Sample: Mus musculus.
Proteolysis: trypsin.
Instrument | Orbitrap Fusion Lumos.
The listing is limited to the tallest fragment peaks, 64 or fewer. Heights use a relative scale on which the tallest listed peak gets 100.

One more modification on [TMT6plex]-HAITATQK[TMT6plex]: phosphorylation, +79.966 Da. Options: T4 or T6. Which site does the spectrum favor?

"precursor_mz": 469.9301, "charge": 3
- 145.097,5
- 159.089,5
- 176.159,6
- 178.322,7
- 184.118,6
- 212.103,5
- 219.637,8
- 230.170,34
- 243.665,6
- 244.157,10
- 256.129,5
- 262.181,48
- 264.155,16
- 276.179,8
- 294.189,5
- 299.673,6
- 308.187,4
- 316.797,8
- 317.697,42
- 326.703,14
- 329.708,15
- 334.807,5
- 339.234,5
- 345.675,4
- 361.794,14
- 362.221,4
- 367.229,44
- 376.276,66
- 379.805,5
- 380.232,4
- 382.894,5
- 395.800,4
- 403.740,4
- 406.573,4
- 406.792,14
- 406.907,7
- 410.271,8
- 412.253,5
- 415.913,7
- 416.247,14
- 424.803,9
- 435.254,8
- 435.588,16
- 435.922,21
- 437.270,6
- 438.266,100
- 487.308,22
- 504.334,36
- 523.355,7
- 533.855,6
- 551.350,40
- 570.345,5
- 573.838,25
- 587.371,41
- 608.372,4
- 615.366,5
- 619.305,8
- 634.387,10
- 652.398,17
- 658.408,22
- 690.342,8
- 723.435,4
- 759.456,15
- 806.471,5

Ion(s) b4(2+) at 326.703, b4 at 652.398 and b5 at 723.435: match for T6, no match for T4. The residue carrying it is T6: [TMT6plex]-HAITAT[Phospho]QK[TMT6plex].

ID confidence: confident
Annotation: y1 (376.28), y2 (504.33), b1 (367.23), b1(2+) (184.12), b2 (438.27), b2(2+) (219.64), b3 (551.35), b3(2+) (276.18), b4 (652.40), b4(2+) (326.70), b5 (723.44), b5(2+) (362.22), y2-17 (487.31), y2-17(2+) (244.16), y3-98 (587.37), y3-98(2+) (294.19), y4-98 (658.41), y4-98(2+) (329.71), y5-98 (759.46), y5-98(2+) (380.23), b4-18 (634.39), b4-18(2+) (317.70), b6-98 (806.47), b6-98(2+) (403.74), a1 (339.23), a2 (410.27), a3 (523.36), p-98(3+) (437.27), intact tag (230.17)